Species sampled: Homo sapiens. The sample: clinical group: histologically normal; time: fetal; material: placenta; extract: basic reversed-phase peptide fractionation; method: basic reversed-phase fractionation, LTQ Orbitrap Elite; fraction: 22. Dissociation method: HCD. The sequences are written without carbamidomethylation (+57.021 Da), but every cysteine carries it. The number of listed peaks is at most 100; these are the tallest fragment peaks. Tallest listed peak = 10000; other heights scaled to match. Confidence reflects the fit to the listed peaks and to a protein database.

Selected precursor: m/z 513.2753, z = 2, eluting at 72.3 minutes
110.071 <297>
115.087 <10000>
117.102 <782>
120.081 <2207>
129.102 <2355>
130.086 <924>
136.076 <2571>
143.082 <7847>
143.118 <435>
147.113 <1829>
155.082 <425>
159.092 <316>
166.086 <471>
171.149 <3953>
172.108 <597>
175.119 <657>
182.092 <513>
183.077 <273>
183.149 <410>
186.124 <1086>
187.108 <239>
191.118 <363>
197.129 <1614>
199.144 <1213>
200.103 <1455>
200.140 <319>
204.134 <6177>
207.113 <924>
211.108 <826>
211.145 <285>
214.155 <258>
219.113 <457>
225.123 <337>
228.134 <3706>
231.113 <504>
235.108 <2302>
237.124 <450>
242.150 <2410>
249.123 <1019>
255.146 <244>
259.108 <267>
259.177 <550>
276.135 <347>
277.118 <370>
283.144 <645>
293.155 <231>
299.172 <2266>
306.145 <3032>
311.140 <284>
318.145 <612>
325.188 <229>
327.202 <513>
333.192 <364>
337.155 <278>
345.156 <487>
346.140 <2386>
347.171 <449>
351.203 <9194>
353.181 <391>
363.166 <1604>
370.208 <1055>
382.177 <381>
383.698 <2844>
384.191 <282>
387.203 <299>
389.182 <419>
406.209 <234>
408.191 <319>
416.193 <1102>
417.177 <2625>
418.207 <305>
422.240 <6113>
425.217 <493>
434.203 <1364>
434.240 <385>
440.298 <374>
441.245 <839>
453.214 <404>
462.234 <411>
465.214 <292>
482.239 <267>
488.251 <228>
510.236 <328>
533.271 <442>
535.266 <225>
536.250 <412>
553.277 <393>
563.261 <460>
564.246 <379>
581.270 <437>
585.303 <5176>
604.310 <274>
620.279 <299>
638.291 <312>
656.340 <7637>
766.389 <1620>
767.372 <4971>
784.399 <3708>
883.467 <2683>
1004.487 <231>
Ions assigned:
| m/z | ion |
|---|---|
| 147.113 | y1 +K |
| 204.134 | y2 +G |
| 351.203 | y3 +F |
| 422.240 | y4 +A |
| 585.303 | y5 +Y |
| 293.155 | y5²⁺ |
| 656.340 | y6 +A |
| 784.399 | y7 +Q |
| 883.467 | y8 +V |
| 143.082 | b1 +(+43.01)-V |
| 242.150 | b2 +V |
| 370.208 | b3 +Q |
| 441.245 | b4 +A |
| 604.310 | b5 +Y |
| 129.102 | y1-H2O |
| 130.086 | y1-NH3 |
| 186.124 | y2-H2O |
| 187.108 | y2-NH3 |
| 333.192 | y3-H2O |
| 767.372 | y7-NH3 |
| 384.191 | y7-NH3²⁺ |
| 353.181 | b3-NH3 |
| 115.087 | a1 |
| 214.155 | a2 |
| 172.108 | QA-CO internal |
| 191.118 | AF-CO internal |
| 200.103 | QA internal |
| 200.140 | VQ-CO internal |
| 207.113 | AY-CO internal |
| 219.113 | AF internal |
| 228.134 | VQ internal |
| 235.108 | AY internal |
| 276.135 | AFG internal |
| 299.172 | VQA internal |
| 306.145 | AYA internal |
| 363.166 | QAY internal |
| 382.177 | YAF internal |
| 434.203 | QAYA internal |
| 453.214 | AYAF internal |
| 462.234 | VQAY internal |
| 120.081 | imm F |
| 136.076 | imm Y |
Top hit: (+43.01)-VVQAYAFGK (prob. 99%)
Modifications: carbamylation on the N-terminus | Elemental formula: C48H72N12O13 | Bonds covered: 8 of 8 | Protein match: 5'-nucleotidase (NT5E, P21589) | Position in protein: 277-285 | Organism: Homo sapiens